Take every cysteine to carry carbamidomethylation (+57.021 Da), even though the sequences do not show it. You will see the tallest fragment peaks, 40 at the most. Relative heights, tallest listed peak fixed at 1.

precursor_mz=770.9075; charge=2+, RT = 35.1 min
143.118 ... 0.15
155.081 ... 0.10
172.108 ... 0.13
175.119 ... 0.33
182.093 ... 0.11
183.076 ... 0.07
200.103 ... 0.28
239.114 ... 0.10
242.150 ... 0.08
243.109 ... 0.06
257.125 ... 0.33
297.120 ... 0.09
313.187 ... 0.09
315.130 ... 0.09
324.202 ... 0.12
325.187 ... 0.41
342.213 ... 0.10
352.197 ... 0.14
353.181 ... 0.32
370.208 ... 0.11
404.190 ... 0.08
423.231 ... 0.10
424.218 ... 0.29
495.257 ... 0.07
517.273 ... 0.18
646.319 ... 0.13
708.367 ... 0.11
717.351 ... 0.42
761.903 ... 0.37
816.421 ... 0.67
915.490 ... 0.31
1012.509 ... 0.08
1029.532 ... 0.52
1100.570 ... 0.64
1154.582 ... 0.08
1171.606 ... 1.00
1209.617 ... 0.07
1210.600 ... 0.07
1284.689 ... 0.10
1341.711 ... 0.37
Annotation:
a(2)	172.11
y(1)	175.12
b(2)-H2O	182.09
b(2)-NH3	183.08
b(2)	200.10
b(3)-H2O	239.11
int(AGI)	242.15
b(3)	257.13
int(NVV)	313.19
a(4)	342.21
b(4)-H2O	352.20
b(4)-NH3	353.18
b(4)	370.21
y(3)	404.19
b(5)-H2O	423.23
b(5)-NH3	424.22
b(6)-NH3	495.26
y(4)	517.27
y(5)	646.32
b(8)-NH3	708.37
y(6)	717.35
parent-H2O^2+	761.90
y(7)	816.42
y(8)	915.49
y(9)-NH3	1012.51
y(9)	1029.53
y(10)	1100.57
y(11)-NH3	1154.58
y(11)	1171.61
y(12)	1284.69
y(13)	1341.71
Candidates:
#1 QAGIAANVVAEINDR	0.99
Calculated mass: 1539.8005 Da
Error: -0.0 ppm
Cleavages seen: 12 of 14
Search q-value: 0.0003
Order not fixed by the main ion series: Q1-A2, N13-D14

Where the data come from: Enzyme: trypsin. Data were collected with HCD fragmentation on Q Exactive HF.